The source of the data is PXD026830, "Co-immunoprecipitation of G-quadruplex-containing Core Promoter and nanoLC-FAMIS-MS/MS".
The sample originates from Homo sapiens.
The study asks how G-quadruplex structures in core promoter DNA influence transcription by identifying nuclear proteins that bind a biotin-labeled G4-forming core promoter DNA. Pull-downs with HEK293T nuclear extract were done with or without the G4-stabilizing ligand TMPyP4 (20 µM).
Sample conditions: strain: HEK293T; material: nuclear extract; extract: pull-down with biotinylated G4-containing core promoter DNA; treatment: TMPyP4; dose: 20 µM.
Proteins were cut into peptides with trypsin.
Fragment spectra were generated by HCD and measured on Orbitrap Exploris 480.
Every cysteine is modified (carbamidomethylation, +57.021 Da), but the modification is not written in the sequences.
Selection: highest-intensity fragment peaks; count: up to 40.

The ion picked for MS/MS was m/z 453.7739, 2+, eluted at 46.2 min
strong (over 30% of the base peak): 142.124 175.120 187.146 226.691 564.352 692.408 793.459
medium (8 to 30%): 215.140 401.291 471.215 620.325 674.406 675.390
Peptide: ITQYLIR
Estimated confidence: high, 99%
Could also be: none
Elemental formula: C42H71N11O11 | Monoisotopic mass: 905.5335 Da | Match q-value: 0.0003 | Source protein: Protein MAK16 homolog (MAK16, Q9BXY0) | Taxon: Homo sapiens | Measured neutral mass: 905.533 Da
Identified fragments: {"175.120": "y1", "401.291": "y3", "564.352": "y4", "692.408": "y5", "793.459": "y6", "215.140": "b2", "675.390": "y5-NH3", "187.146": "a2"}